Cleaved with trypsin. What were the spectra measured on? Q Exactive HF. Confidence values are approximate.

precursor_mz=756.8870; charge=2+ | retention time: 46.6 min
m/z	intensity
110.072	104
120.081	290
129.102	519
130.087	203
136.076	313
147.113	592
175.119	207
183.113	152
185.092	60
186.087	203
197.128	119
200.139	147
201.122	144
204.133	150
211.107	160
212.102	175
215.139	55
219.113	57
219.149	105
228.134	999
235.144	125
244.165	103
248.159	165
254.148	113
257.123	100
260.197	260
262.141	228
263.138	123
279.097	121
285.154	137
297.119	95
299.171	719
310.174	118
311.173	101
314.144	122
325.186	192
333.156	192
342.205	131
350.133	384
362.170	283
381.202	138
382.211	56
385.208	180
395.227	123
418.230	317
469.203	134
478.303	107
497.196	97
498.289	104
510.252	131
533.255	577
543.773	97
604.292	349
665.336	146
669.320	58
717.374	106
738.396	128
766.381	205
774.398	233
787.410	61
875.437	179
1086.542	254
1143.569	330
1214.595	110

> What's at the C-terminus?
Residue: lysine (K).

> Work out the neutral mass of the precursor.
Mass (neutral) 1511.759 Da, computed as (m/z − 1.00728) × 2.

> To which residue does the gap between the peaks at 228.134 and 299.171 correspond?
Gap 71.037: alanine (A), residue mass 71.037.

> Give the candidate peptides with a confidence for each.
LNAAGPNTGLAN[+0.9840]GVDK (near certain, 99%)

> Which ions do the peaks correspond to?
228.134,b2
299.171,b3
147.113,y1
533.255,y5
129.102,y1-H2O
604.292,y6
1143.569,y12
418.230,y4
1086.542,y11
774.398,y8
262.141,y2
186.087,internal-NA
130.087,y1-NH3
875.437,y9
212.102,internal-PN
211.107,b2-NH3
200.139,a2
314.144,internal-NAAG
1214.595,y13
717.374,y7
257.123,internal-NAA
543.773,y11 2+

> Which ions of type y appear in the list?
y1, y2, y4, y5, y6, y7, y8, y9, y11, y12 and y13.